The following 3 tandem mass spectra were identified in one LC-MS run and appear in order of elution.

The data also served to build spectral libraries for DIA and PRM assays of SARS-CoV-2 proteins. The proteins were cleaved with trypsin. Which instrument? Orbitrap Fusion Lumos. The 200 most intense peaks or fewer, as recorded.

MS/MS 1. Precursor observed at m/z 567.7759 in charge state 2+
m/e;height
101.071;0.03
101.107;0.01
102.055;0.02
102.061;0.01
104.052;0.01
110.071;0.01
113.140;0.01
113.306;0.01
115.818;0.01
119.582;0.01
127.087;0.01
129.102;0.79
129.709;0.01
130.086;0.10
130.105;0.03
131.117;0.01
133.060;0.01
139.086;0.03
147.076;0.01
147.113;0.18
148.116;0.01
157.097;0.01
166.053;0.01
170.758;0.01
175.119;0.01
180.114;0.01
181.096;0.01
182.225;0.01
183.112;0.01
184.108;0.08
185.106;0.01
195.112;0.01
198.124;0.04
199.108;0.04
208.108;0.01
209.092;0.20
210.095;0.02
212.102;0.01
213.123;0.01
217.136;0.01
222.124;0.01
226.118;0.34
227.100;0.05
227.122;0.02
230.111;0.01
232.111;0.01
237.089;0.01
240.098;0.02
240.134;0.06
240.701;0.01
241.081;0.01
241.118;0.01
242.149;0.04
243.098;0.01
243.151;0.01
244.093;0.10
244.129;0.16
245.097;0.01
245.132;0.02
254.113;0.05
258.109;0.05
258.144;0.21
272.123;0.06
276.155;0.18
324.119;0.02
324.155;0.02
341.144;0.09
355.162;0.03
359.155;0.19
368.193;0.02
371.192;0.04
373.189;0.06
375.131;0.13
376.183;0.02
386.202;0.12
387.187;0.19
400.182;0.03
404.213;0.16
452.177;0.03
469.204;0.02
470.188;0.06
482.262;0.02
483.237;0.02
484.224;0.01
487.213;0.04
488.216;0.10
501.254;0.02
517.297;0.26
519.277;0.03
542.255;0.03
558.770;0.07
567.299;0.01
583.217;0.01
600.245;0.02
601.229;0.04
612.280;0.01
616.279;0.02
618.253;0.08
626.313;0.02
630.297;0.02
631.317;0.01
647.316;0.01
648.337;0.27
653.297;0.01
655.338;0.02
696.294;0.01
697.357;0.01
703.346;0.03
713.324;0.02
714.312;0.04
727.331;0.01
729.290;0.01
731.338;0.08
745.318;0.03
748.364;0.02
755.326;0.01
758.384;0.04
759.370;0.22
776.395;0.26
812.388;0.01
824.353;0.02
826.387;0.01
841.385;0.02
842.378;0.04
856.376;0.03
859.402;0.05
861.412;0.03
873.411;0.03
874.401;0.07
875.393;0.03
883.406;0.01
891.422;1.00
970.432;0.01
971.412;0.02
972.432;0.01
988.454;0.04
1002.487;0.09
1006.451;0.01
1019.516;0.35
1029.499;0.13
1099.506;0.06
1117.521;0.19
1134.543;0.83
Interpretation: DKDQMLQEK - 99%
Elemental formula: C46H79N13O18S | Calculated mass: 1133.5387 Da | Error: -1.3 ppm | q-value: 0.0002
Marked peaks:
mz,ion
147.113,y(1)
276.155,y(2)
404.213,y(3)
517.297,y(4)
648.337,y(5)
776.395,y(6)
891.422,y(7)
1019.516,y(8)
244.129,b(2)
359.155,b(3)
487.213,b(4)
618.253,b(5)
731.338,b(6)
859.402,b(7)
129.102,y(1)-H2O
130.086,y(1)-NH3
258.144,y(2)-H2O
386.202,y(3)-H2O
387.187,y(3)-NH3
631.317,y(5)-NH3
758.384,y(6)-H2O
759.370,y(6)-NH3
873.411,y(7)-H2O
874.401,y(7)-NH3
1002.487,y(8)-NH3
501.254,y(8)-H2O²⁺
226.118,b(2)-H2O
227.100,b(2)-NH3
341.144,b(3)-H2O
469.204,b(4)-H2O
470.188,b(4)-NH3
600.245,b(5)-H2O
601.229,b(5)-NH3
713.324,b(6)-H2O
714.312,b(6)-NH3
841.385,b(7)-H2O
970.432,b(8)-H2O
971.412,b(8)-NH3
703.346,a(6)
558.770,prec-H2O²⁺
1134.543,prec
217.136,internal ML-CO
230.111,internal QE-CO
240.098,internal QE-H2O
242.149,internal LQ
244.093,internal DQ
245.132,internal ML
258.109,internal QE
371.192,internal LQE
373.189,internal QML
375.131,internal DQM
488.216,internal DQML
101.071,immonium Q
101.107,immonium K
102.055,immonium E
104.052,immonium M
130.105,y(1)-H2O iso1
148.116,y(1) iso1
227.122,b(2)-H2O iso1
243.151,internal LQ iso1
245.097,internal DQ iso1

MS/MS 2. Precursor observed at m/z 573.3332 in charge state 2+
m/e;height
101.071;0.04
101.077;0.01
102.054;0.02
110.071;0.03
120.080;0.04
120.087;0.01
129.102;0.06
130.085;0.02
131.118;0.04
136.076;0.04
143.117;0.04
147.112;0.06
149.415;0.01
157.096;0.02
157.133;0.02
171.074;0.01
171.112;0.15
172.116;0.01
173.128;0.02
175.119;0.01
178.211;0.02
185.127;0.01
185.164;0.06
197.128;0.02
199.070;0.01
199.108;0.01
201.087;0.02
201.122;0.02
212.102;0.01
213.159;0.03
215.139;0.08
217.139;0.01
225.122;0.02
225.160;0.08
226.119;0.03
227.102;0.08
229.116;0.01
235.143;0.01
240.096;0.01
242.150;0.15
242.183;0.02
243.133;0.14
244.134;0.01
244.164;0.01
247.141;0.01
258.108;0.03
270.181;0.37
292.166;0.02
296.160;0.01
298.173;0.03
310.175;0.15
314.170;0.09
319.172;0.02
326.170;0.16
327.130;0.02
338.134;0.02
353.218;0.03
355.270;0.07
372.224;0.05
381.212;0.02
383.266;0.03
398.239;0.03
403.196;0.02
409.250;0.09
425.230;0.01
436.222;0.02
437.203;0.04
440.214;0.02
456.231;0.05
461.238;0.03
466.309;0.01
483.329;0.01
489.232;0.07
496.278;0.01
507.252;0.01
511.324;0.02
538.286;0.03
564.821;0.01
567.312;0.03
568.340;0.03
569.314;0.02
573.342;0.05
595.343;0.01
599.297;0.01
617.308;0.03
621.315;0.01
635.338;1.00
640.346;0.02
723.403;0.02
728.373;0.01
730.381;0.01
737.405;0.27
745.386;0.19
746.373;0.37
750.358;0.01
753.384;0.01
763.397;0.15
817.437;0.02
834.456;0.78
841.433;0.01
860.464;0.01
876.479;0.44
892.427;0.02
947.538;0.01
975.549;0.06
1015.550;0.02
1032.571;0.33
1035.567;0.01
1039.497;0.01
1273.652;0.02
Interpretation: LGVLQPEVYK - 99%
Elemental formula: C54H88N12O15 | Calculated mass: 1144.6492 Da | Error: +2.3 ppm | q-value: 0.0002
Marked peaks:
mz,ion
147.112,y(1)
310.175,y(2)
538.286,y(4)
635.338,y(5)
763.397,y(6)
876.479,y(7)
975.549,y(8)
1032.571,y(9)
171.112,b(2)
270.181,b(3)
383.266,b(4)
511.324,b(5)
129.102,y(1)-H2O
130.085,y(1)-NH3
292.166,y(2)-H2O
745.386,y(6)-H2O
746.373,y(6)-NH3
1015.550,y(9)-NH3
143.117,a(2)
242.183,a(3)
355.270,a(4)
483.329,a(5)
564.821,prec-NH3²⁺
157.096,internal GV
185.164,internal VL-CO
199.108,internal PE-CO
201.122,internal EV-CO
213.159,internal VL
226.119,internal QP
227.102,internal PE
229.116,internal EV
242.150,internal LQ
326.170,internal PEV
398.239,internal GVLQ
489.232,internal PEVY
101.071,immonium Q
102.054,immonium E
136.076,immonium Y
172.116,b(2) iso1

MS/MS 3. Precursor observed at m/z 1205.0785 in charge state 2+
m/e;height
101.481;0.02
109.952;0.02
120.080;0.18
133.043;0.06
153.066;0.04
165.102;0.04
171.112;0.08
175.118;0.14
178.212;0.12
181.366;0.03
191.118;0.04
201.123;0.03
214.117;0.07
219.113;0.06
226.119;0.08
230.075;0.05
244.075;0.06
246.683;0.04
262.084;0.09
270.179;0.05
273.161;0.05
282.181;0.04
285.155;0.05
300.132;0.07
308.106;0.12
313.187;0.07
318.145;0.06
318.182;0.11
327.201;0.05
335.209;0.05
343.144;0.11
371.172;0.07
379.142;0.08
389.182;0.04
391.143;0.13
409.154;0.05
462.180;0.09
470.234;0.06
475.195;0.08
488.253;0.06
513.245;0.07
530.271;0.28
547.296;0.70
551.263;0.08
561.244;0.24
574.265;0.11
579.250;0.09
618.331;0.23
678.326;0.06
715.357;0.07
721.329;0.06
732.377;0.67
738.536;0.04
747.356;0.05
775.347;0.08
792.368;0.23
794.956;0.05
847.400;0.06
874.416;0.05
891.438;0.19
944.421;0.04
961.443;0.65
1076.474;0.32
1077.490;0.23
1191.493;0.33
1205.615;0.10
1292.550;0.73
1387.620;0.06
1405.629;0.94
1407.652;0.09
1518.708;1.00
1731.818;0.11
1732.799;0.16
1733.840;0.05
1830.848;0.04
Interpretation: VAFC[Carbamidomethyl]TVNVILTDDNDNAPQFR - 99%
Elemental formula: C104H161N29O35S | Calculated mass: 2408.1431 Da | Error: -0.3 ppm | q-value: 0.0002
Marked peaks:
mz,ion
175.118,y(1)
547.296,y(4)
618.331,y(5)
732.377,y(6)
847.400,y(7)
961.443,y(8)
1076.474,y(9)
1191.493,y(10)
1292.550,y(11)
1405.629,y(12)
1518.708,y(13)
1731.818,y(15)
171.112,b(2)
318.182,b(3)
579.250,b(5)
678.326,b(6)
792.368,b(7)
891.438,b(8)
530.271,y(4)-NH3
715.357,y(6)-NH3
944.421,y(8)-NH3
1387.620,y(12)-H2O
561.244,b(5)-H2O
775.347,b(7)-NH3
874.416,b(8)-NH3
551.263,a(5)
191.118,internal AF-CO
201.123,internal TV
214.117,internal VN
219.113,internal AF
226.119,internal PQ
230.075,internal DN
244.075,internal C[Carbamidomethyl]T-H2O
262.084,internal C[Carbamidomethyl]T
308.106,internal FC[Carbamidomethyl]
313.187,internal VNV
327.201,internal NVI
379.142,internal AFC[Carbamidomethyl]
391.143,internal FC[Carbamidomethyl]T-H2O
409.154,internal FC[Carbamidomethyl]T
475.195,internal C[Carbamidomethyl]TVN
120.080,immonium F
133.043,immonium C(cam)